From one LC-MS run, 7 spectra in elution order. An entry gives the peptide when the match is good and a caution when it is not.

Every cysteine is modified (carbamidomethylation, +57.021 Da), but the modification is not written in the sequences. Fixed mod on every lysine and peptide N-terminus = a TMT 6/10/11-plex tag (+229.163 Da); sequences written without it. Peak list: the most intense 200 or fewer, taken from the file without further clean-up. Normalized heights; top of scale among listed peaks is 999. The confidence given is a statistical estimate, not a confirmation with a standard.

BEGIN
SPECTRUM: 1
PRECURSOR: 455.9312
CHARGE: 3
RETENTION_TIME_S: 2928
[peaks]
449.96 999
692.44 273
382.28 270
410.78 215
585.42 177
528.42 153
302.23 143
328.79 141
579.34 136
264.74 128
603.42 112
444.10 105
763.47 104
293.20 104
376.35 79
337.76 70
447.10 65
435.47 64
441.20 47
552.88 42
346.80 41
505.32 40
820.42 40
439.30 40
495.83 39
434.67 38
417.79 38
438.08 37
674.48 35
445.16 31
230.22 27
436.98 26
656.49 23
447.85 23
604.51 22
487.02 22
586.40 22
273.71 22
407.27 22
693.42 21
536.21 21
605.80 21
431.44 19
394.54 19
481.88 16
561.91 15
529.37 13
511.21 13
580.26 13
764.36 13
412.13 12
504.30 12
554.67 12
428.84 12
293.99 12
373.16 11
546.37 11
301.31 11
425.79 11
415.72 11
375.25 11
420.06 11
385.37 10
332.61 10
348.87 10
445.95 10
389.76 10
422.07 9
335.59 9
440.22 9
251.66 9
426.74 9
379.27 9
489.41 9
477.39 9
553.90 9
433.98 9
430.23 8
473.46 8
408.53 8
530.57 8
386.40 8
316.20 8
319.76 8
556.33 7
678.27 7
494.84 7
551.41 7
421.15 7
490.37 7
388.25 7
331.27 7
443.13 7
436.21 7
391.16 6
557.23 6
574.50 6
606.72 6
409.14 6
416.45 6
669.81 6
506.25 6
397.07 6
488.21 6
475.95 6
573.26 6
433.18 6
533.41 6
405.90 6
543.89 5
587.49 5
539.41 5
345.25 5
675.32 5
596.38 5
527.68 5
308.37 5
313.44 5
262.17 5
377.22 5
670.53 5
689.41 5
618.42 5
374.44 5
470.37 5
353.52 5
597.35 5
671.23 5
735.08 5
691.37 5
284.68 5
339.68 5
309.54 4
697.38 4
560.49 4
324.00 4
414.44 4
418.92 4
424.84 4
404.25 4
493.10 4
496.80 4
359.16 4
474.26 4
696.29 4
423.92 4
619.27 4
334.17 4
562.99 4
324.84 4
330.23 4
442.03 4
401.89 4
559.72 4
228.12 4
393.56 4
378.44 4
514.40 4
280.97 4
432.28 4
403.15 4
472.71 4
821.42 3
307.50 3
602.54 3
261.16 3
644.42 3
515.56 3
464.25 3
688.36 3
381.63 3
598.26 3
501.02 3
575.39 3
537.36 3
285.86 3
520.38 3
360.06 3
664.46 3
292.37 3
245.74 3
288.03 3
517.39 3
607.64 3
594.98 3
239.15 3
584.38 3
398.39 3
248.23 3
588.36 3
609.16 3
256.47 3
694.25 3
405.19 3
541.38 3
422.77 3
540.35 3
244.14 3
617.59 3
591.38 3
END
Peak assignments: none
Top candidate: no reliable match

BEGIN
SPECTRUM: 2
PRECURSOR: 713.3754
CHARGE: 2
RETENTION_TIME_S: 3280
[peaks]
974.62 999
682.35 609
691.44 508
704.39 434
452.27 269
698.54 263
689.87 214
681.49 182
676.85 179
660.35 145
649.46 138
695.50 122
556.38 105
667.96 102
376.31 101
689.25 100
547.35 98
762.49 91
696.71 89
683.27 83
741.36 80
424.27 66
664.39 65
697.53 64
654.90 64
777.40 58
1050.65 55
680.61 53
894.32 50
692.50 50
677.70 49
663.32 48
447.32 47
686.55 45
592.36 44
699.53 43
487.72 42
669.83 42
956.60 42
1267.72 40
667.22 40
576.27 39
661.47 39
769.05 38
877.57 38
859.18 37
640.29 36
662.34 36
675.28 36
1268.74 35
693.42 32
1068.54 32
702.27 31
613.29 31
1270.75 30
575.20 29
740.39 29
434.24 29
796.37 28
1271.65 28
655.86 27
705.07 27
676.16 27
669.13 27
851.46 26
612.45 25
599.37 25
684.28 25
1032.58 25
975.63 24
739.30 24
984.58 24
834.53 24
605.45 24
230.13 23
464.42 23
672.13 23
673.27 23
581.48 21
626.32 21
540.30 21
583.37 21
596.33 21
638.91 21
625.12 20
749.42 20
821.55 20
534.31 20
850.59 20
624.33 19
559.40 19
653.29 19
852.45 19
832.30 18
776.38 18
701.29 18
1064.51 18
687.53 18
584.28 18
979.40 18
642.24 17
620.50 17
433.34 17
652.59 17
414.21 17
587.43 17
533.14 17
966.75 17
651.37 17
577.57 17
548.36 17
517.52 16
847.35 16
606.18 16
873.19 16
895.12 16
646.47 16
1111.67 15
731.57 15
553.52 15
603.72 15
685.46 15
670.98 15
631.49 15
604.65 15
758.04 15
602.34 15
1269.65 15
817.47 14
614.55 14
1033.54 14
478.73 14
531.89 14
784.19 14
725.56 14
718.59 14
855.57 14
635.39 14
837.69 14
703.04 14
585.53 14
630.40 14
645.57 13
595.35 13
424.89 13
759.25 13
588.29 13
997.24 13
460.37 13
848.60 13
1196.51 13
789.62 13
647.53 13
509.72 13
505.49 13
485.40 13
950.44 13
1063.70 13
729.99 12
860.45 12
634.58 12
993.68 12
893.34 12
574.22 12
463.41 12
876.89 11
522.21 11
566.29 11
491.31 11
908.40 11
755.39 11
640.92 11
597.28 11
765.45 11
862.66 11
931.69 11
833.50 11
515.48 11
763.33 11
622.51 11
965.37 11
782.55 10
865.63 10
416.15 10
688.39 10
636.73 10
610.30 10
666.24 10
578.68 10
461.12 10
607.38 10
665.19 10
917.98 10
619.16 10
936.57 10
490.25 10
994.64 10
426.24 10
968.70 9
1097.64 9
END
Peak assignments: none
Top candidate: no reliable match

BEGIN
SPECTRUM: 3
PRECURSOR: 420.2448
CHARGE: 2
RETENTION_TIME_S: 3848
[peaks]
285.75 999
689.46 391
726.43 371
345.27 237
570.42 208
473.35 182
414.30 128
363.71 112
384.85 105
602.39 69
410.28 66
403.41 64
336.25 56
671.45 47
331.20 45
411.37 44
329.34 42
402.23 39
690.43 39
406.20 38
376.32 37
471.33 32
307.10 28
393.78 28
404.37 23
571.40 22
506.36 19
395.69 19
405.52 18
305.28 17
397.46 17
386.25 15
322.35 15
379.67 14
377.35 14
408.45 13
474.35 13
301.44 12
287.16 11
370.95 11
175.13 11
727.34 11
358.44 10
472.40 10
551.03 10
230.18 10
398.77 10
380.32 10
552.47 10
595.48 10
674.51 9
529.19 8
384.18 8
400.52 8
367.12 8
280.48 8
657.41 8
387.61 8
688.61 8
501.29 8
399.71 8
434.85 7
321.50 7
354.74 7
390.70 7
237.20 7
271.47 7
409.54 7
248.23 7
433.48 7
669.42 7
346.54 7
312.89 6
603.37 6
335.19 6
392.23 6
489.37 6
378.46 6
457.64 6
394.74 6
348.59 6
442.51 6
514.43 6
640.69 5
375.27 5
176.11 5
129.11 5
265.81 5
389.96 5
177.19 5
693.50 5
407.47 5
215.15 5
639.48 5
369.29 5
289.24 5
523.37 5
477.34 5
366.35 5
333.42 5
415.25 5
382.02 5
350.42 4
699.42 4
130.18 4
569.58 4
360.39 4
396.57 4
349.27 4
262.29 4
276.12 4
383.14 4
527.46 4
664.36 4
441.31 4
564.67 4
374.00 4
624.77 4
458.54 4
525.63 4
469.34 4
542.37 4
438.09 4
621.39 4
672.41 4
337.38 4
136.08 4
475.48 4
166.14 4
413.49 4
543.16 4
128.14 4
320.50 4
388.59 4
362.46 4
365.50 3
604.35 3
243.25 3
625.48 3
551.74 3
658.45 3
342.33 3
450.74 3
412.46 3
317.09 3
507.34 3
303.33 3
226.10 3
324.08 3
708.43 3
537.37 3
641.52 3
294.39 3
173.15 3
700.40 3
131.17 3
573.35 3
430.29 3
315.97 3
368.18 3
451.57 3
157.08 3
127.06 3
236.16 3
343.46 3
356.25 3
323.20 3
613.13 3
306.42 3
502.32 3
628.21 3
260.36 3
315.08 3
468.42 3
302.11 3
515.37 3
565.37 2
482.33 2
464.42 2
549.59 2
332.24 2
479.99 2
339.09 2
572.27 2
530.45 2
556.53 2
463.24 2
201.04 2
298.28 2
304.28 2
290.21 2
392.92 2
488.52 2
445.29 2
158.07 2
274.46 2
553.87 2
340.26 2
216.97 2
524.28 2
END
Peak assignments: none
Top candidate: unassigned

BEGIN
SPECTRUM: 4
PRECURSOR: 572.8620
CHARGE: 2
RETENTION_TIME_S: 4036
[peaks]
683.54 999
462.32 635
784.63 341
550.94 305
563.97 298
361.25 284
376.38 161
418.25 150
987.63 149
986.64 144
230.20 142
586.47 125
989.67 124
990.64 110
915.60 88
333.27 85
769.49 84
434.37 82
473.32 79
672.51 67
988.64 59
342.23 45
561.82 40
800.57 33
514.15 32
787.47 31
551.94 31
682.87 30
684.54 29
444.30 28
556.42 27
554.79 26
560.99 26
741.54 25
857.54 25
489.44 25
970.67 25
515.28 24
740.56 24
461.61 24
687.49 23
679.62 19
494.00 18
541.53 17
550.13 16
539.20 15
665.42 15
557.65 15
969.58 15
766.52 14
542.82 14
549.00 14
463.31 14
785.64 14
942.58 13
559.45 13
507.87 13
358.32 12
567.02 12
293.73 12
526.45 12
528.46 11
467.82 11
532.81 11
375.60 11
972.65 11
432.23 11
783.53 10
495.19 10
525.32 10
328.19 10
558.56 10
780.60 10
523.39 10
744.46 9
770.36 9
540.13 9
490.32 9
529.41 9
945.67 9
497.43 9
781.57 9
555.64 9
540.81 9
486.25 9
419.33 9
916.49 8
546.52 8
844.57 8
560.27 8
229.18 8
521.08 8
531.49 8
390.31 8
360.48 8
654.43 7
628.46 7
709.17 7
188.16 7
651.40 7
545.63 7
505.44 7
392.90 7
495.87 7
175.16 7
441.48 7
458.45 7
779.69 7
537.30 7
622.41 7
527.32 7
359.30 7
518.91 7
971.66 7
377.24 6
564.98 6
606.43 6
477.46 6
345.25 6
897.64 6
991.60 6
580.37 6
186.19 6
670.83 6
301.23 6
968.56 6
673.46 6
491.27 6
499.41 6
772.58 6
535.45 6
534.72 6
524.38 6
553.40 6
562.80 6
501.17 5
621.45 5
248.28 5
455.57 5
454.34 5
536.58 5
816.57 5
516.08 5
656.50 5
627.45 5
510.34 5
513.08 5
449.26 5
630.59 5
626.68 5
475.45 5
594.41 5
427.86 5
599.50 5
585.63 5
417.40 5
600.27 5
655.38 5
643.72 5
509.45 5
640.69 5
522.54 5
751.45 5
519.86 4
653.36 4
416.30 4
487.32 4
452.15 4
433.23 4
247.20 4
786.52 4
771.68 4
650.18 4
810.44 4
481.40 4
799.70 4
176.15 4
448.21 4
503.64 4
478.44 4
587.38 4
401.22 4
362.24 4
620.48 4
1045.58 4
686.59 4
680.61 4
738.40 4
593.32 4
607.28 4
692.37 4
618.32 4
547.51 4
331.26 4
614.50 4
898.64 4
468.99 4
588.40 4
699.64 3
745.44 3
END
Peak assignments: none
Top candidate: none found

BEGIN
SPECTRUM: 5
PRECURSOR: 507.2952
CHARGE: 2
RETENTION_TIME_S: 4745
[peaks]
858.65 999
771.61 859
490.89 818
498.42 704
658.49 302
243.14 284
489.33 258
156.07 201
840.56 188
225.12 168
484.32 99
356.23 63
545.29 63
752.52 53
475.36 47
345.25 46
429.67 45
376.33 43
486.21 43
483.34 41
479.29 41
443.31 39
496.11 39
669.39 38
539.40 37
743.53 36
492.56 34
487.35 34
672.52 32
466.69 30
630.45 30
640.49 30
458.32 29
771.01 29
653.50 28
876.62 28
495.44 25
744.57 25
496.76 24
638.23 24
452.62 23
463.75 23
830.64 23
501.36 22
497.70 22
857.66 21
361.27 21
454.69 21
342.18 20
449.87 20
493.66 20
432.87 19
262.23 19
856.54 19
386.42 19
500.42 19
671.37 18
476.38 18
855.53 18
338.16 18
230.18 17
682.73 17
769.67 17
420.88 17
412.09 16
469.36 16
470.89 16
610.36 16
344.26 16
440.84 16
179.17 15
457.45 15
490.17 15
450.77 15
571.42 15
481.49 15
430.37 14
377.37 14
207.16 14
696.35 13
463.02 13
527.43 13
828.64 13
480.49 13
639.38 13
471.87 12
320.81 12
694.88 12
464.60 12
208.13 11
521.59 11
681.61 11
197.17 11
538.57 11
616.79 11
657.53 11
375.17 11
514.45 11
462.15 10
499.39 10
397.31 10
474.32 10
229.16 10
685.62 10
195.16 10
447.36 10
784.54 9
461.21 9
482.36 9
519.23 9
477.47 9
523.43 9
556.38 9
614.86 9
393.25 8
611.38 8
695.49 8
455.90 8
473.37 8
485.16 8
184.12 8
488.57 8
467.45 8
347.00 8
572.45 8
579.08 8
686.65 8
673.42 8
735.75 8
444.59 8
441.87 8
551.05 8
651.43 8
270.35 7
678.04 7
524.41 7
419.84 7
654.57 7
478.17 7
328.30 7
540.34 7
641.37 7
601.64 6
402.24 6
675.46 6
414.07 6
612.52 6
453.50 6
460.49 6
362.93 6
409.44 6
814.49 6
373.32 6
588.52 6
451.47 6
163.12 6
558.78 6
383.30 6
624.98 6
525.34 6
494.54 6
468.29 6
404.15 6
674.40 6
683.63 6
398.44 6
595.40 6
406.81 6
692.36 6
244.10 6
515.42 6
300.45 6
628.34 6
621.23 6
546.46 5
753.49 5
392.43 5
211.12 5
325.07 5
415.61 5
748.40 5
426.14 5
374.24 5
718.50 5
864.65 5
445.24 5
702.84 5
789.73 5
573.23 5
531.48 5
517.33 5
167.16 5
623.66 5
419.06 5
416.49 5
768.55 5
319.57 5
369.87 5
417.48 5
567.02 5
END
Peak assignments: none
Top candidate: not identified

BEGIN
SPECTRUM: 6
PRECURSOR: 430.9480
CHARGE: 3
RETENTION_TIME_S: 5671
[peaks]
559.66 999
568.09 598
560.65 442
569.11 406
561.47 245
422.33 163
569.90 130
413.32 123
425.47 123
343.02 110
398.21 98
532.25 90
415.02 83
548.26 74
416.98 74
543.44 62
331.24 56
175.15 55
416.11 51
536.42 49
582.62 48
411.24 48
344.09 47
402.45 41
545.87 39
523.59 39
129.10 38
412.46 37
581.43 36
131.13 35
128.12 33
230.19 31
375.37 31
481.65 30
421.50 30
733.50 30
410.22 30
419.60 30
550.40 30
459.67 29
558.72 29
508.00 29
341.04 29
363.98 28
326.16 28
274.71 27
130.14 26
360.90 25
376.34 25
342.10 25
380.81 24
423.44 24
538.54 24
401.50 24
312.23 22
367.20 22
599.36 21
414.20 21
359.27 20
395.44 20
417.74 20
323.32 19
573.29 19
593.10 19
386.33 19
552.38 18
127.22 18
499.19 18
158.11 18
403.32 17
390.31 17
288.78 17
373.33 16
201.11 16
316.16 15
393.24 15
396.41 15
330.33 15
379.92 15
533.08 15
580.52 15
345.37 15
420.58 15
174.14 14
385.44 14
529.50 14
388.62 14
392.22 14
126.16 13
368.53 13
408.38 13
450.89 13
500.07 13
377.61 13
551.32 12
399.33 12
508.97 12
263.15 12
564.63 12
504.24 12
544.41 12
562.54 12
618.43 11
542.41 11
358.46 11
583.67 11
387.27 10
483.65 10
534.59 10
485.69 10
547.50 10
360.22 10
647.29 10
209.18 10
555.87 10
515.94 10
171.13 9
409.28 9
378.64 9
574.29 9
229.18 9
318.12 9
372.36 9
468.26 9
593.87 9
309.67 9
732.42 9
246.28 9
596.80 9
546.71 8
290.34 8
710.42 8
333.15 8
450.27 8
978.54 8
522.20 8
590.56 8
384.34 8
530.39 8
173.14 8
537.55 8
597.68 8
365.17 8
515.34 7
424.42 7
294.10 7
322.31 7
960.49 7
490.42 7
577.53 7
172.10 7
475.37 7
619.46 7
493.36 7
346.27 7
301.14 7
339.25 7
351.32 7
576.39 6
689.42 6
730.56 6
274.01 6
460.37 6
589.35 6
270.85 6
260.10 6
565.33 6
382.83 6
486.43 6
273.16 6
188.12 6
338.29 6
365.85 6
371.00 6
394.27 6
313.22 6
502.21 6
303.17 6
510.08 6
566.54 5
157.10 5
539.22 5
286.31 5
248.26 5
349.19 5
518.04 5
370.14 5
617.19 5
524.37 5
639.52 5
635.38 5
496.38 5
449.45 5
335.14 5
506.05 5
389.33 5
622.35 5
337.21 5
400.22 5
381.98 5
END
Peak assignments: none
Top candidate: no peptide assigned

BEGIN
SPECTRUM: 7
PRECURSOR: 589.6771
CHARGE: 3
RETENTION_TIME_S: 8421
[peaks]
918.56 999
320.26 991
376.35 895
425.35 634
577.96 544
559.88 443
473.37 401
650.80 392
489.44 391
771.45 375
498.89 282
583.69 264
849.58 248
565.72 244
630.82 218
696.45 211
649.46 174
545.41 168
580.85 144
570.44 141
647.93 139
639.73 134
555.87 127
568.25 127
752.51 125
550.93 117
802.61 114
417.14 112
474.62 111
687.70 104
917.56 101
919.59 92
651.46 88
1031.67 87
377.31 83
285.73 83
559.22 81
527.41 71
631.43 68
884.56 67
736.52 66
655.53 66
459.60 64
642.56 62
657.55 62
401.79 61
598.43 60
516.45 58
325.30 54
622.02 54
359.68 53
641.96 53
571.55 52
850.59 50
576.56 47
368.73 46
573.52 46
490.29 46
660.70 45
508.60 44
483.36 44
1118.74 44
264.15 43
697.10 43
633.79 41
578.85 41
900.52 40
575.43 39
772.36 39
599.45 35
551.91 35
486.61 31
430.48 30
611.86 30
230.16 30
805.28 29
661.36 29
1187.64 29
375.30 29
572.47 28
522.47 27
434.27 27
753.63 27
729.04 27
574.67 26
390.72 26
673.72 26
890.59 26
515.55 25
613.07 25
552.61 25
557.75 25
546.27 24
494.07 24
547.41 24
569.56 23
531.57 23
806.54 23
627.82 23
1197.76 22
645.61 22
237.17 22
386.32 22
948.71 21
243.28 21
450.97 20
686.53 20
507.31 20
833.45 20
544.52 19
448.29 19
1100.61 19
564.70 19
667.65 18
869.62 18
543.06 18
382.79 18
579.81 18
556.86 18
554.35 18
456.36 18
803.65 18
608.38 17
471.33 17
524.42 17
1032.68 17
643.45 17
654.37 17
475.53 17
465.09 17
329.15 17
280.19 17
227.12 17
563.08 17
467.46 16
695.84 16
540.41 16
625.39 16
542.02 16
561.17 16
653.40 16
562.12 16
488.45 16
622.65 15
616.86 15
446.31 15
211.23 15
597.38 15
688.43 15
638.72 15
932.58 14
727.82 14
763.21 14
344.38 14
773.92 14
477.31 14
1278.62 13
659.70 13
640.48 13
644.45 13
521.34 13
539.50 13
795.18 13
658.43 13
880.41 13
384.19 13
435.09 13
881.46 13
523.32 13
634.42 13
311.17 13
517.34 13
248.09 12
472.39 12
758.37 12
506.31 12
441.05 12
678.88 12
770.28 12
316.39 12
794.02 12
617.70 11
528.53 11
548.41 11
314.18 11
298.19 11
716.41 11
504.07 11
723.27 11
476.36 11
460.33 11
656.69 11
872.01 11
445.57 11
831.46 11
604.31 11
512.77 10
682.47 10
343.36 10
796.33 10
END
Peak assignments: none
Top candidate: unassigned

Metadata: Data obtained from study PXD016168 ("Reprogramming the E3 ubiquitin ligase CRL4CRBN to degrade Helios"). Biological source: Homo sapiens. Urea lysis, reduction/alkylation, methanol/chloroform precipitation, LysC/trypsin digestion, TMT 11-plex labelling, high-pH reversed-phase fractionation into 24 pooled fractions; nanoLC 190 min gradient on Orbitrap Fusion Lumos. Conditions of this sample: run type: fraction series; strain: Jurkat; material: cells; health: T-cell acute lymphoblastic leukemia cell line; time: 4 hours; tmt channels: vehicle (DMSO) x3, ALV1 1 µM, ALV2 1 µM; fraction: 12. The proteins underwent trypsin digestion. Mass spectrometer Orbitrap Fusion Lumos, fragmentation CID. Expect fragment mass errors of up to 0.5 m/z.